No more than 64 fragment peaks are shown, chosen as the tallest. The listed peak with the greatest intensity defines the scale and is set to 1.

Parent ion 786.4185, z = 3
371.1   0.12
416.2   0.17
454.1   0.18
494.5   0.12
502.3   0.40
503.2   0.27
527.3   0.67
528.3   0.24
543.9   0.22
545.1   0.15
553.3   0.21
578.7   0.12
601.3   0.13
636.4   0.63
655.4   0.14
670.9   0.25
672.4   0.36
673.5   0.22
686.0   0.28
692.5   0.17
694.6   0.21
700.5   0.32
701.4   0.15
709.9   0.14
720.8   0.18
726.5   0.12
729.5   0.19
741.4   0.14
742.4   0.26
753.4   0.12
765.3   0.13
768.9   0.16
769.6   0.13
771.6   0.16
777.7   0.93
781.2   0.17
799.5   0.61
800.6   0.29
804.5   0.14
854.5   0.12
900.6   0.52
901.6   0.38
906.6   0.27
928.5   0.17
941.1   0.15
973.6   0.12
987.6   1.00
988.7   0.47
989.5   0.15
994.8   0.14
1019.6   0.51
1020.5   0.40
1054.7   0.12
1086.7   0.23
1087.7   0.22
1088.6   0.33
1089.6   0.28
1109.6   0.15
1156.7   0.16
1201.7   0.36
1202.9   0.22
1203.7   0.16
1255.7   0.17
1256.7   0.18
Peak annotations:
527.3: y5
799.5: y8 +GSK
900.6: y9 +T
987.6: y10 +S
494.5: y10++
1086.7: y11 +V
543.9: y11++
1201.7: y12 +D
601.3: y12++
726.5: y14++ +LH
928.5: y18++
502.3: b4
672.4: b6 +AV
906.6: b8 +SF
1019.6: b9 +L
1156.7: b10 +H
636.4: b11++ +D
686.0: b12++ +V
729.5: b13++ +S
741.4: b7-H2O
1054.7: b20-H2O++
655.4: y6 or b6-NH3
742.4: b7-NH3 or y7
528.3: y5 M+1
800.6: y8 M+1
901.6: y9 M+1
988.7: y10 M+1
1020.5: b9 M+1
ID: RMVDAVSFLHDVSTGSKPVVGR [99%]
Modifications: none
Chemical formula: C102H169N31O31S
Calculated monoisotopic mass: 2356.2321 Da
Error: +0.6 ppm
Share of listed intensity explained: 57%
Bonds covered: 10 of 21
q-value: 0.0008
Specificity: one end was not made by the enzyme

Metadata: The sample was taken from Cutibacterium granulosum DSM 20700. Protein cleavage by trypsin. Spectra from Orbitrap Fusion Lumos, fragmentation method CID. Fragments were measured at unit resolution, so match them within 0.5 m/z.